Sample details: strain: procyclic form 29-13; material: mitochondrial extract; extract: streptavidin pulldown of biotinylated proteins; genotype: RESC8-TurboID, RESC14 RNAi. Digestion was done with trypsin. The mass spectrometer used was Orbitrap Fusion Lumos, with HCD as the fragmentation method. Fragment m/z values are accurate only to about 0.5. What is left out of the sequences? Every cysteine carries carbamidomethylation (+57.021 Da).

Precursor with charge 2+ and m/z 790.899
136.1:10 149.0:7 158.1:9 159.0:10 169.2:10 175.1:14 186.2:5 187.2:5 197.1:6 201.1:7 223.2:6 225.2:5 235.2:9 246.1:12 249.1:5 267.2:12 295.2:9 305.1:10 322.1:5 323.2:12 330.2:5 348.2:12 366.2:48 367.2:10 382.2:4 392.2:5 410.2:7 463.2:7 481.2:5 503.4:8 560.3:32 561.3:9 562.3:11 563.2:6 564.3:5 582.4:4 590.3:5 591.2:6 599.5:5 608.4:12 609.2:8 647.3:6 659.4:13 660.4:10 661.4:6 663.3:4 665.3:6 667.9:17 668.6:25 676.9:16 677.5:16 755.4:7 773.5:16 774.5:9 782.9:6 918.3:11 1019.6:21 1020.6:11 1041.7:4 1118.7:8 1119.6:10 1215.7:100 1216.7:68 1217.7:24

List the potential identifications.
VEHPVTEQVCQVR
Posterior probability: 0.99
Other candidates: -

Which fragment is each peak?
y1 at 175.1 | y5 at 661.4 | y7 at 918.3 | y9 at 1118.7 | y10 at 1215.7 | y10^2 at 608.4 | y11^2 at 676.9 | b3 at 366.2 | b4 at 463.2 | b6 at 663.3 | y1-17 at 158.1 | y10-18^2 at 599.5 | y11-18^2 at 667.9 | b3-18 at 348.2 | a2 at 201.1 | y4 or b5 at 562.3 | y8 or b9 at 1019.6 | b3+i at 367.2 | y10+i at 1216.7

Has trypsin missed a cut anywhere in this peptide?
No missed sites.